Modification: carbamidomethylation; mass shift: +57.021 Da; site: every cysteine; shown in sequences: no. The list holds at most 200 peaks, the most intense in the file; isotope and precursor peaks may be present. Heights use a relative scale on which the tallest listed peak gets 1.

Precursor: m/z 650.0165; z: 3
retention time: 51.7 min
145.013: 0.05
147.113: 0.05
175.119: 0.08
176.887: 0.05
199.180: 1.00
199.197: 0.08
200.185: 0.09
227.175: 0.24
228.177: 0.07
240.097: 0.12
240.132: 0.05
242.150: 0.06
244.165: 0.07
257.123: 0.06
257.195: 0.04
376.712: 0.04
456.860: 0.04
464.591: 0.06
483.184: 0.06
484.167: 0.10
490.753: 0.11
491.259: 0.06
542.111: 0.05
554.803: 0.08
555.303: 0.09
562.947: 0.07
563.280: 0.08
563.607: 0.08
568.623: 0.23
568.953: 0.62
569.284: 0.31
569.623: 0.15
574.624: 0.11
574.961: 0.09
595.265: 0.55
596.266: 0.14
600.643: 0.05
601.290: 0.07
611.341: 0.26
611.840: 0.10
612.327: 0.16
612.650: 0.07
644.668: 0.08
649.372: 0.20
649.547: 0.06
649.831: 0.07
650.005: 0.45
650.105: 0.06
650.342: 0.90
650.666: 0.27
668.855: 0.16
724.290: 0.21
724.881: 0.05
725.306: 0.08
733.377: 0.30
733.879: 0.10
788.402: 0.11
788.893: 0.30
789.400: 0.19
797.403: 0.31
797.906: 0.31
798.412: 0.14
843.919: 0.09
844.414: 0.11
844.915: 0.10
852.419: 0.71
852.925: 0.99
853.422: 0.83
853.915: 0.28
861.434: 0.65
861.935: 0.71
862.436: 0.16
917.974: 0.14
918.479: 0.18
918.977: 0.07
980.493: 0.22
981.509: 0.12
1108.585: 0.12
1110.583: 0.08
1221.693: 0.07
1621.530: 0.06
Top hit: LIQQEDIKKKEPYCR 99%
Monoisotopic mass: 1947.0248 Da
Precursor mass error: +1.5 ppm
Assigned peaks: y1+ (175.119) | a2+ (199.180) | a2+ iso1 (200.185) | b2+ (227.175) | b2+ iso1 (228.177) | internal-IQ (242.150) | internal-QQ (257.123) | internal-KK (257.195) | y7++ (490.753) | y7++ iso1 (491.259) | y8++ (554.803) | y8++ iso1 (555.303) | y13+++ (574.624) | y13+++ iso1 (574.961) | y4+ (595.265) | y4+ iso1 (596.266) | y9++ (611.341) | y9++ iso1 (611.840) | b5+ (612.327) | y10++ (668.855) | y11++ (733.377) | y11++ iso1 (733.879) | y12-H2O++ (788.402) | y12-NH3++ (788.893) | y12-NH3++ iso1 (789.400) | y12++ (797.403) | y12++ iso1 (797.906) | y12++ iso2 (798.412) | y13-H2O++ (852.419) | y13-NH3++ (852.925) | y13-NH3++ iso1 (853.422) | y13++ (861.434) | y13++ iso1 (861.935) | y13++ iso2 (862.436) | y14++ (917.974) | y14++ iso1 (918.479) | y14++ iso2 (918.977) | y7+ (980.493) | y8+ (1108.585) | y9+ (1221.693)

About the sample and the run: The study covers Homo sapiens and Mus musculus. Digestion enzyme: trypsin. MS/MS acquired on Q Exactive.